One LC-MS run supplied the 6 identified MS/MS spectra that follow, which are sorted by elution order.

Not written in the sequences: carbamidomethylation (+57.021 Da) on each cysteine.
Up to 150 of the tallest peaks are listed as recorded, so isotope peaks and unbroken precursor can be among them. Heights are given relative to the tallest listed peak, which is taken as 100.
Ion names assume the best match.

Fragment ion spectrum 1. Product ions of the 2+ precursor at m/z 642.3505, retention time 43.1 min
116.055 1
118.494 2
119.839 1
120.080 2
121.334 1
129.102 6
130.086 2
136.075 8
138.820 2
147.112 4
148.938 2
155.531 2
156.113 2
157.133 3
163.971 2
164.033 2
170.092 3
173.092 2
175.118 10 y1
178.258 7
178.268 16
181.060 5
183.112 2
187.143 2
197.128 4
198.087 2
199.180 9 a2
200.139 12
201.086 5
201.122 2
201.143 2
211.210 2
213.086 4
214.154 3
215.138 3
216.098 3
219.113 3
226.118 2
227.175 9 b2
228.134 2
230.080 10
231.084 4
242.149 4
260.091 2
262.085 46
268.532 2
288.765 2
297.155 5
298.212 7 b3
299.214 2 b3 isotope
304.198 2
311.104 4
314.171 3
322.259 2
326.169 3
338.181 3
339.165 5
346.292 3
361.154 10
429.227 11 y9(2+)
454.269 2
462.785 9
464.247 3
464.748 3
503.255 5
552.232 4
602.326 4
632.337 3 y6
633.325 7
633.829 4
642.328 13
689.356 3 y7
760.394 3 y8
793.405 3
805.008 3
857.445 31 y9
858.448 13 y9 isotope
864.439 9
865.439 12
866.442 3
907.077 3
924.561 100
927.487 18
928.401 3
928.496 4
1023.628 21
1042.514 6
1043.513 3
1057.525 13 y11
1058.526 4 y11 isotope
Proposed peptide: LLAEPAGGLTGER - 99%
Modifications: none; Protein match: Inositol-tetrakisphosphate 1-kinase (ITPK1, A0A8I5MVU3); Position in protein: 540-552; Neutral mass: 1282.686 Da

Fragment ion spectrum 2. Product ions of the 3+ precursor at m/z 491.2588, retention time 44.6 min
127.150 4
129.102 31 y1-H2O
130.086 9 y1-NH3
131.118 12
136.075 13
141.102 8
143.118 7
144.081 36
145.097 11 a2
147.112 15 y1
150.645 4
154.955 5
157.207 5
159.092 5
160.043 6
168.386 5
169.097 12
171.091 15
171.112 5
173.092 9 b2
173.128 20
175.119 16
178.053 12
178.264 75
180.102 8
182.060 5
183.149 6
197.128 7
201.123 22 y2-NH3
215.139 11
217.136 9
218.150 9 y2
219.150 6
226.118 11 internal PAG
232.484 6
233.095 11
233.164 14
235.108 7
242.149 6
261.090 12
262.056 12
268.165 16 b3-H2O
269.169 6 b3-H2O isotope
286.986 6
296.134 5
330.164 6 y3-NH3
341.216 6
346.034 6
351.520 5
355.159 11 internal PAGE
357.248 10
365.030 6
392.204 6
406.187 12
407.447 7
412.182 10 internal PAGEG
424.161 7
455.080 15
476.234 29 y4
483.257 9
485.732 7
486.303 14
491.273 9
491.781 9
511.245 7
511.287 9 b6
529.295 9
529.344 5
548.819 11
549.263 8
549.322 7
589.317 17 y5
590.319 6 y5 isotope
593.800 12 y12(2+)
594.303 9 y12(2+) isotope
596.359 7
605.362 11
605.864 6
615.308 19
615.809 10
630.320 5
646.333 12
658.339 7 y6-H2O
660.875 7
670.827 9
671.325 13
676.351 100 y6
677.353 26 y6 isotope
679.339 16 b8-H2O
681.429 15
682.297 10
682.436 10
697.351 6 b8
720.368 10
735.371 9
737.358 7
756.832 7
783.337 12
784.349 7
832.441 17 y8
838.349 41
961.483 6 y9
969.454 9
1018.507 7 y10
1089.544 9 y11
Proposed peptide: ATLPAGEGVSLEEAK - 99%
Modifications: none; Protein match: Amphiphysin (AMPH, A0A8I5R771); Position in protein: 674-688; Neutral mass: 1470.755 Da

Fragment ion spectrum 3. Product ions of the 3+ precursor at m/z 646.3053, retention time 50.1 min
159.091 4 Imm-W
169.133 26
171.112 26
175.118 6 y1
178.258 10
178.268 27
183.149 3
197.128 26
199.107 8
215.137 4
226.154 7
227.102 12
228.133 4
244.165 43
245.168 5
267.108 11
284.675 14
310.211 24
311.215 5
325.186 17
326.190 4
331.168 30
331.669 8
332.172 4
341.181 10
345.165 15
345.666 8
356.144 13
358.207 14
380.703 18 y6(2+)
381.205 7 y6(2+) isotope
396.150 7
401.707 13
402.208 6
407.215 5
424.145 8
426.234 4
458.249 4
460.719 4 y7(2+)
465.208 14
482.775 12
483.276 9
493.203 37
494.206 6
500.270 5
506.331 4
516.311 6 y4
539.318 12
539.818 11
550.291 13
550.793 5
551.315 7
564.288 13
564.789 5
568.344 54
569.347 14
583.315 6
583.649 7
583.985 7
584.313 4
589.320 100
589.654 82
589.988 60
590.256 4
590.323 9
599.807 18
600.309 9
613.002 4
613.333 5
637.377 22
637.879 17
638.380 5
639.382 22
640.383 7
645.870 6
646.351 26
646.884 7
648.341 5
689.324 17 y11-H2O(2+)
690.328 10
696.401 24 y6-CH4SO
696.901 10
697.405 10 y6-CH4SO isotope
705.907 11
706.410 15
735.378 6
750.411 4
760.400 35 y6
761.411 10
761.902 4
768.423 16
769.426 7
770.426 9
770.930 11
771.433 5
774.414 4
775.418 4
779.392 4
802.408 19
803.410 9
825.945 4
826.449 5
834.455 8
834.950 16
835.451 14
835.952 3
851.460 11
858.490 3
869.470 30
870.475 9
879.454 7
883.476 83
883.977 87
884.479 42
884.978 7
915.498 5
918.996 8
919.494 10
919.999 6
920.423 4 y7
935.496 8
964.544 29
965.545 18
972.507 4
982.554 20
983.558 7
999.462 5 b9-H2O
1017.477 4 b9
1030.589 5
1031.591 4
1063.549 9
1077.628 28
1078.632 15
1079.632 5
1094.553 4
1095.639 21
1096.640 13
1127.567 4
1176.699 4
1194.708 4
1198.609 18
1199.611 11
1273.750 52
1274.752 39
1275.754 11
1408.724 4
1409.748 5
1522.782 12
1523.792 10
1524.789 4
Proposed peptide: GTFVHSTWTCPM(+15.99)EVLR - 90%
Modifications: oxidation on M12; Protein match: Guanine deaminase (GDA, A0A096P1R9); Position in protein: 15-30; Neutral mass: 1935.894 Da

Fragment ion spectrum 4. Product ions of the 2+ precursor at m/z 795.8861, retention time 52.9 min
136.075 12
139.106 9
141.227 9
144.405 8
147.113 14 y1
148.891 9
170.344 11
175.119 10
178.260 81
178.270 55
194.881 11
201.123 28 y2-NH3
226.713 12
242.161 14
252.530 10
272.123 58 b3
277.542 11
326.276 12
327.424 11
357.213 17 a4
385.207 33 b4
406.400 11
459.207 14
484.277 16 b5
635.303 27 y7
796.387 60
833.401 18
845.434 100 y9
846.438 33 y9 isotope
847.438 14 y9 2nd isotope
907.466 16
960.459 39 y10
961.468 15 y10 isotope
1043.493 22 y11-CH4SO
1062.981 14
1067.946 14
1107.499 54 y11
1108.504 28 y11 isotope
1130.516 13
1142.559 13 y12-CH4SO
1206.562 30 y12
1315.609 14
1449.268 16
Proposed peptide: GVDIVM(+15.99)DPLGGSDTAK - 90%
Modifications: oxidation on M6; Protein match: Synaptic vesicle membrane protein VAT-1 homolog (VAT1, A0A096P5X1); Position in protein: 264-279; Neutral mass: 1589.758 Da

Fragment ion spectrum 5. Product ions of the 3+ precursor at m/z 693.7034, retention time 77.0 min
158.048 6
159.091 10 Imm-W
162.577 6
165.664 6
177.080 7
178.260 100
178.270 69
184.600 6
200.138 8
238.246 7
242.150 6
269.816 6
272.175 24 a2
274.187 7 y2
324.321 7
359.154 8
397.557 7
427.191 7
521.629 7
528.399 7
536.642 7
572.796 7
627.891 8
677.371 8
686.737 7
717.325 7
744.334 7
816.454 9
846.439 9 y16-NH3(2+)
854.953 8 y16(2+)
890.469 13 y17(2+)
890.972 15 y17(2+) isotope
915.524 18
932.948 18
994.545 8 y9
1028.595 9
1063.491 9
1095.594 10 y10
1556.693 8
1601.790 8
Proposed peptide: WIAQDLSGLTGLLDQHGVR - 90%
Modifications: none; Neutral mass: 2078.088 Da

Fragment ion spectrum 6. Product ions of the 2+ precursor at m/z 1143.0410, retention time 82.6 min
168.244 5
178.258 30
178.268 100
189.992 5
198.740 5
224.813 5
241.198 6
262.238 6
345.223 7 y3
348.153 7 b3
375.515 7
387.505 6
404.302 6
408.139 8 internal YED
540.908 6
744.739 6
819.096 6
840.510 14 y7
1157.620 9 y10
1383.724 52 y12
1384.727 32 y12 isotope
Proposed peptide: FAEYEDFPETSEPVWILGR - 90%
Modifications: none; Protein match: Cysteine protease (ATG4B, A0A096NC94); Position in protein: 128-146; Neutral mass: 2284.067 Da

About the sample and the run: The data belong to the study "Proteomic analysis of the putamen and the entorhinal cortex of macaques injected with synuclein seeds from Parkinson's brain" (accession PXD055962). Putamen and entorhinal cortex patches lysed in RIPA; 5 µg protein short SDS-PAGE, in-gel trypsin digestion, peptide extraction; label-free LC-MS/MS on Orbitrap Fusion Lumos. Sample conditions: organism: Papio (baboon). For digestion, trypsin was used. Peptides were fragmented with HCD and the spectra were recorded on Orbitrap Fusion Lumos.